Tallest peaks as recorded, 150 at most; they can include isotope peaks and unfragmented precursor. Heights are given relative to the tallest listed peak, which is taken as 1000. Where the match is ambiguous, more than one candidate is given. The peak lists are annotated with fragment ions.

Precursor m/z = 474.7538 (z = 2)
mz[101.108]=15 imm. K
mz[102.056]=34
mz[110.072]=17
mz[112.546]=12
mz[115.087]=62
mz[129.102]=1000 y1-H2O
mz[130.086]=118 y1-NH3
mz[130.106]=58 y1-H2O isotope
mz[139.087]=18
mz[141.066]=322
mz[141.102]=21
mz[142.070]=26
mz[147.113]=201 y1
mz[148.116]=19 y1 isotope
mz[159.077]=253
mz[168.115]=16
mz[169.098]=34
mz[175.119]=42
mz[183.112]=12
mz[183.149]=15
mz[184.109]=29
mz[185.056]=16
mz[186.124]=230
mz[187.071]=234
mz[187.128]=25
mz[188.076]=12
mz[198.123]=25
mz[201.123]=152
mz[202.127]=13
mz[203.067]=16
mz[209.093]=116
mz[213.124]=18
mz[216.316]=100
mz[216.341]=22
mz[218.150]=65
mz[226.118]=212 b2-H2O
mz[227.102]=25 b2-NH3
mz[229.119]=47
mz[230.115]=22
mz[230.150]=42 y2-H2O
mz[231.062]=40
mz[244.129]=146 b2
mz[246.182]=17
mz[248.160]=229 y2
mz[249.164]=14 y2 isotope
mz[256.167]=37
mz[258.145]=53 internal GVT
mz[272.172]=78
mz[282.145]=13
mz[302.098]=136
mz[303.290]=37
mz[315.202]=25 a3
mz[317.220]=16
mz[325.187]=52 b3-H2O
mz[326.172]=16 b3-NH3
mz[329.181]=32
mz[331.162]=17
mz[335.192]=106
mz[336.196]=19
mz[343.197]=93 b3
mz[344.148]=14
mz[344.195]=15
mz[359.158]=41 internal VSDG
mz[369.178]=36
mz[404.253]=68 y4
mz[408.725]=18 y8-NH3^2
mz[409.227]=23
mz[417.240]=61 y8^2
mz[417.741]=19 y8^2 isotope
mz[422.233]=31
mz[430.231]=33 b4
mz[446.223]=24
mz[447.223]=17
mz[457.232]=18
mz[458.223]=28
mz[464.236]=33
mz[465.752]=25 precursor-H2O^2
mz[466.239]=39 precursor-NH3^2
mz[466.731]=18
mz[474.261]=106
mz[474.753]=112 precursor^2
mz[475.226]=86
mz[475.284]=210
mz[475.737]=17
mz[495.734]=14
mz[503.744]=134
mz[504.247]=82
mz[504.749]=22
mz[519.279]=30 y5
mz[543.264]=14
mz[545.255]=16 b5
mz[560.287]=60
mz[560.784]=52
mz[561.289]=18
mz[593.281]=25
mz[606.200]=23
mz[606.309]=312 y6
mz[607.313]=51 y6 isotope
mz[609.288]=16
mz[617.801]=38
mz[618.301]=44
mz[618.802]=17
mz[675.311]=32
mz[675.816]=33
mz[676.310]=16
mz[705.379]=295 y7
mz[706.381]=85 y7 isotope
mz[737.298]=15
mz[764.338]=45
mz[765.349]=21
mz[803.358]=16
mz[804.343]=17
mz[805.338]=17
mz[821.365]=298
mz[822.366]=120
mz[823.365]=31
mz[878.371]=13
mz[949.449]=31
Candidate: DKVSDGVTK - very high
PTMs: none
Chemical formula: C39H69N11O16
Monoisotopic mass: 947.4924 Da
Error: +0.7 ppm
Bonds covered: 7 of 8
Protein's organism: Homo sapiens
Observed mass: 947.493 Da
Order not fixed by the main ion series: G6-V7

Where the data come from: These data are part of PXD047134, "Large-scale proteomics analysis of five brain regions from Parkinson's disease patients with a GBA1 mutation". The sample material stems from Homo sapiens. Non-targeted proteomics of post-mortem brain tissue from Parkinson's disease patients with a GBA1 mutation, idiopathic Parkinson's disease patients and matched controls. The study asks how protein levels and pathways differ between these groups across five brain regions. Sample conditions: material: brain tissue; clinical group: idiopathic Parkinson's disease. Enzyme used for proteolysis: trypsin. Spectra from Q Exactive HF, fragmentation method HCD.